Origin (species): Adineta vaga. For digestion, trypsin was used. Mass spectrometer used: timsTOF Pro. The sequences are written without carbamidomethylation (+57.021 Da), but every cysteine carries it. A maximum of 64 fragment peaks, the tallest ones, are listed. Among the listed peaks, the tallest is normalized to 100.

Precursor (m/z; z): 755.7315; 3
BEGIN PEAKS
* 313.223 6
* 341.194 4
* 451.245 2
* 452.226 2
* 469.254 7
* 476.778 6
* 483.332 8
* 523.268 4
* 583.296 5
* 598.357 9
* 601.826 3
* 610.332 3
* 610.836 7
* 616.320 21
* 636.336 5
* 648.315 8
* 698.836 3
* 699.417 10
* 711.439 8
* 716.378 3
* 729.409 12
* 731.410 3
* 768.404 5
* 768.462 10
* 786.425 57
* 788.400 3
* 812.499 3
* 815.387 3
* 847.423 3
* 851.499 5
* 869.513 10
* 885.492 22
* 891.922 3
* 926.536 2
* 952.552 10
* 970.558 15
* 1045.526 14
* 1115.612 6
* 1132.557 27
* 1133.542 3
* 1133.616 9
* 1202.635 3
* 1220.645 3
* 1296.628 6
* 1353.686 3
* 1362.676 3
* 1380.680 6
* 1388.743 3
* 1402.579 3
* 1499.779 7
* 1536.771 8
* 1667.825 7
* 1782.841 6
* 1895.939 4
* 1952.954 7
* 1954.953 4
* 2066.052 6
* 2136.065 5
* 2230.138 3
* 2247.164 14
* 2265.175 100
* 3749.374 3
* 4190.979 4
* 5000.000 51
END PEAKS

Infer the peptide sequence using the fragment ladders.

A precursor at m/z 755.7315 with charge 3+ means a neutral mass of 2264.173 Da.

y-ion ladder, read starting at the C-terminus, from H2O plus a proton (19.018):
y 341.194: +322.176 = an open gap
y 469.254: +128.060 = Q
y 616.320: +147.066 = F
y 729.409: +113.089 = L/I
y 786.425: +57.016 = G
y 885.492: +99.067 = V
y 1045.526: +160.034 = C(+57.02)
y 1132.557: +87.031 = S
y 1667.825: +535.268 = an open gap
y 1782.841: +115.016 = D
y 1895.939: +113.098 = L/I
y 1952.954: +57.015 = G
y 2066.052: +113.098 = L/I
Intact peptide (MH+) less the final y ion: 199.13 = a gap (could be A + K, in either order)

b ladder from the N-terminus, baseline proton = 1.007:
b 313.223: +312.216 = a mass that would fit R + R
b 483.332: +170.109 = a gap (could be A + V, or G + L/I, in either order)
b 598.357: +115.025 = D
b 711.439: +113.082 = L/I
b 768.462: +57.023 = G
b 869.513: +101.051 = T
b 970.558: +101.045 = T
b 1133.616: +163.058 = Y
b 1220.645: +87.029 = S
b 1380.680: +160.035 = C(+57.02)
b 1536.771: +156.091 = a gap (could be R, or G + V, in either order)

That gives [199.13 Da]LGLDLGTTYSCVGLFQ[322.176 Da]; these steps do not settle the rest. Any L could be I.

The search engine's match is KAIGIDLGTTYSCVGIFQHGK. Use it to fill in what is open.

199.13 Da is KA, whose residues add up to 199.132.
322.176 Da is HGK, whose residues add up to 322.175.
The peptide's calculated mass is 2264.162 Da.

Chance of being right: 99%
Fragment ions:
  341.194 y3 +HGK
  469.254 y4 +Q
  616.320 y5 +F
  729.409 y6 +I
  786.425 y7 +G
  885.492 y8 +V
  1045.526 y9 +C
  523.268 y9^2+
  1132.557 y10 +S
  648.315 y11^2+ +Y
  698.836 y12^2+ +T
  1667.825 y15 +LGT
  1782.841 y16 +D
  891.922 y16^2+
  1895.939 y17 +I
  1952.954 y18 +G
  2066.052 y19 +I
  313.223 b3 +KAI
  483.332 b5 +GI
  598.357 b6 +D
  711.439 b7 +L
  768.462 b8 +G
  869.513 b9 +T
  970.558 b10 +T
  1133.616 b11 +Y
  1220.645 b12 +S
  610.836 b12^2+
  1380.680 b13 +C
  1536.771 b15 +VG
  452.226 y4-NH3
  851.499 b9-H2O
  952.552 b10-H2O
  476.778 b10-H2O^2+
  1115.612 b11-H2O
  1202.635 b12-H2O
  601.826 b12-H2O^2+
  1362.676 b13-H2O
  2265.175 precursor